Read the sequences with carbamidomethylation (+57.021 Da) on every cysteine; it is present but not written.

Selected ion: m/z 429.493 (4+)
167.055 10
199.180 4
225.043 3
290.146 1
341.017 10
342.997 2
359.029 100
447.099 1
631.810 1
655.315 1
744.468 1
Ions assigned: a2 199.18; y2 290.15; y10^2 631.81; y5 655.32
Possible sequences:
1) LIIIDEIHLLHDDR: 55%
2) LLIIDEIHLLHDDR: 5%
Observed mass: 1713.943 Da

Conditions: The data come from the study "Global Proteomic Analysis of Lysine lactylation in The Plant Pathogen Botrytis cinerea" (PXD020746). Proteome-wide survey of lysine lactylation in the necrotrophic plant pathogen Botrytis cinerea. Mycelial proteins from a pooled set of cultures were digested, lactylated peptides were enriched with a pan anti-lactyllysine antibody and identified by LC-MS/MS; there is no comparison between conditions. Recorded for this sample: organism: Botrytis cinerea; strain: B05.10; material: mycelium; genotype: wild type; medium: YEPD; extract: anti-lactyllysine enriched tryptic peptides. For digestion, trypsin was used. The instrument in this experiment was Q Exactive HF; ions were fragmented by HCD.